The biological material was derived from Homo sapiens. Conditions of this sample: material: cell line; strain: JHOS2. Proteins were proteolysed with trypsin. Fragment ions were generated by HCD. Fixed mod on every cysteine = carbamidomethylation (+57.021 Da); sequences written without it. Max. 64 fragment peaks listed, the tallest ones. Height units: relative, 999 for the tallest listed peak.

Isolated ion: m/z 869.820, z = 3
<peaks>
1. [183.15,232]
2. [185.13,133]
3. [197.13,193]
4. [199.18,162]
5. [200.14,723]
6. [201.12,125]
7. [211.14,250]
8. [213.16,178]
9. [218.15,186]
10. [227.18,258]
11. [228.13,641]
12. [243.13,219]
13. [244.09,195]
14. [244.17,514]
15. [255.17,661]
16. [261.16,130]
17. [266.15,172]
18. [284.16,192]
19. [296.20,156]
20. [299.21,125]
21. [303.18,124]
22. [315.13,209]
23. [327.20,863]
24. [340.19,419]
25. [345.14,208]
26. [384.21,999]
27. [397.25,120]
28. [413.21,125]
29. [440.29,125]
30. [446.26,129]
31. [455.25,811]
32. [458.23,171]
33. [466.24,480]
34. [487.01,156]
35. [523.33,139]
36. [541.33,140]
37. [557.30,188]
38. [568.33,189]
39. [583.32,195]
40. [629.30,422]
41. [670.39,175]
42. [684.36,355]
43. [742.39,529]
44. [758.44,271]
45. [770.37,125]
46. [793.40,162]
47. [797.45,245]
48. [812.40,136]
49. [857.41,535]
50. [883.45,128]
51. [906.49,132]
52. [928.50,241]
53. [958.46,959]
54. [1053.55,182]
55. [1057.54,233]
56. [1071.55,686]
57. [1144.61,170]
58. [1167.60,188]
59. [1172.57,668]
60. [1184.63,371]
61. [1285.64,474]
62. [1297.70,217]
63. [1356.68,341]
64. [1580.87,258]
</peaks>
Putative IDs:
1. NLVLTFPLEPSVLLLTDLYYQR, probability 0.99
Mods: none | Molecular formula: C124H195N27O34 | Calculated mass: 2606.4360 Da | Intensity explained: 53% | Bonds covered: 14 of 21 | Protein match: Small subunit processome component 20 homolog (UTP20, O75691) | Location: 591-612 | Taxon: Homo sapiens
Fragment matches: 958.46 is y7, 327.20 is b3, 200.14 is a2, 1071.55 is y8, 228.13 is b2, 857.41 is y6, 742.39 is y5, 466.24 is y3, 629.30 is y4, 340.19 is int(PLE), 1184.63 is y9, 227.18 is int(LL), 1580.87 is y13, 211.14 is int(PL), 183.15 is int(PL-CO), 243.13 is int(LE), 1297.70 is y10, 284.16 is int(PSV), 1167.60 is y9-NH3, 1053.55 is y8-H2O, 213.16 is int(LV), 670.39 is b6-H2O, 266.15 is int(PSV-H2O), 199.18 is int(LL-CO), 541.33 is b5, 523.33 is b5-H2O, 440.29 is b4, 299.21 is a3, 413.21 is int(EPSV), 303.18 is y2, 397.25 is int(PSVL)